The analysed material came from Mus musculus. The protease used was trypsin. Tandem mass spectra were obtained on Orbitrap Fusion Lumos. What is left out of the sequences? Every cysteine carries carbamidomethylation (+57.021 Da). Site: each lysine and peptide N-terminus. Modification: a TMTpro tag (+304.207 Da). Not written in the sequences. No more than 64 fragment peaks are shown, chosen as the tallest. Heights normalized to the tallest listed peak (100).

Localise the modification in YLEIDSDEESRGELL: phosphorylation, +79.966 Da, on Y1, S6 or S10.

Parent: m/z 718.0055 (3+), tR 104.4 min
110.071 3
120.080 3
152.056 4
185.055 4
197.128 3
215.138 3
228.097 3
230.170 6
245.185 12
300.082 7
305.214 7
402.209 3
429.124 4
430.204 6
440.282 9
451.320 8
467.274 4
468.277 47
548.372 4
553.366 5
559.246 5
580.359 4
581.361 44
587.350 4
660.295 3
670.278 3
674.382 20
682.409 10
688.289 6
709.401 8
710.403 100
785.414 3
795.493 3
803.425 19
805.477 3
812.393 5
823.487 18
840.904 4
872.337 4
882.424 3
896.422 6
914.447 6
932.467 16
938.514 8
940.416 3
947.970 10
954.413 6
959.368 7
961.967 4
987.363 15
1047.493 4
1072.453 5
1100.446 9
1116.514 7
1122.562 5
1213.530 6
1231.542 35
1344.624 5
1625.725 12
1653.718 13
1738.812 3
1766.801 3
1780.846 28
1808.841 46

Localized to S6: YLEIDS[Phospho]DEESRGELL. y6 at 674.382, y7 at 803.425 and y8 at 932.467 can be matched with the modification on S6, but not with it on S10. Take b1 at 468.277, b2 at 581.361 and b3 at 710.403: this evidence fits S6 and not Y1.

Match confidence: 0.99
Peaks accounted for:
b3 710.403
b1 468.277
b2 581.361
y11-98 1231.542
y6 674.382
y7 803.425
b4 823.487
y8 932.467
y2 245.185
a3 682.409
a1 440.282
b5 938.514
whole tag 305.214
y10-98 1116.514
int(ESRG) 430.204
b13^2+ 954.413
b11-98^2+ 812.393
b7-98 1122.562
y12-98 1344.624
a2 553.366
y5 587.350
b14-98^2+ 961.967
y9 1047.493
b12-98^2+ 840.904
y7-18 785.414
b4-18 805.477
a4 795.493